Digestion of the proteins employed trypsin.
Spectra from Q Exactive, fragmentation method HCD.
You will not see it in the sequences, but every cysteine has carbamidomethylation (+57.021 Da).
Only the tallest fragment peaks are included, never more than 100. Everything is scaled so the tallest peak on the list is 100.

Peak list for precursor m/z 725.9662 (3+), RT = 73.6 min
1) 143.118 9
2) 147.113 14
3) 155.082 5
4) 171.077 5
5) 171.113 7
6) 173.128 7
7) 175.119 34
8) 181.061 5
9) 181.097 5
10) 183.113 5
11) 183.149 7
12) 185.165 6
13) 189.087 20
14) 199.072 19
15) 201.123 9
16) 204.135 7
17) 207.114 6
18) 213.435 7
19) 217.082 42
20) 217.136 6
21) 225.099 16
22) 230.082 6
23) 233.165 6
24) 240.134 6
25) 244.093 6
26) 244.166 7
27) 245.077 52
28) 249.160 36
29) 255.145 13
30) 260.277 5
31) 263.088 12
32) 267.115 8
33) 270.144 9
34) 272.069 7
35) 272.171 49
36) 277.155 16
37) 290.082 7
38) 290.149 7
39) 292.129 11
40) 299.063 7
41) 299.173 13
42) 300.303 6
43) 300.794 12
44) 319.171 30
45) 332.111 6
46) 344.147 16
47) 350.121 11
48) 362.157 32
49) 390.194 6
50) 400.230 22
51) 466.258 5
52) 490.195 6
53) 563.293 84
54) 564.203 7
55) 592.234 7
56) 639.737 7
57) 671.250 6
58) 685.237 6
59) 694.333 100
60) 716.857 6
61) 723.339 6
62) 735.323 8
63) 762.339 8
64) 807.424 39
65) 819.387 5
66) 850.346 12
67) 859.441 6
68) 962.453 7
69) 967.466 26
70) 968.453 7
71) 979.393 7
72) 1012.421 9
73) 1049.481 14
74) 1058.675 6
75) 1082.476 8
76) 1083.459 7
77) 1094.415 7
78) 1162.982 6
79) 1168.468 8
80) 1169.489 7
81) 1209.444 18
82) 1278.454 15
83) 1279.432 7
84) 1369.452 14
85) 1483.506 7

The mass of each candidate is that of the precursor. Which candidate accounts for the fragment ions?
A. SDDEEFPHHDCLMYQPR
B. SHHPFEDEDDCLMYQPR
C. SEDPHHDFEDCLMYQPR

Answer: B
Matched b and y ions stand at 12 for A, 16 for B and 14 for C.

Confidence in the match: near certain, 99%
Peak identities: 175.12 y1, 217.08 int. ED-28, 225.10 b2, 245.08 int. ED, 255.15 y2-17, 272.17 y2, 292.13 int. YQ, 344.15 b3-18, 362.16 b3, 400.23 y3, 490.20 b8(2+), 563.29 y4, 685.24 b11(2+), 694.33 y5, 735.32 b6, 807.42 y6, 850.35 b7, 979.39 b8, 1082.48 y8, 1094.42 b9, 1209.44 b10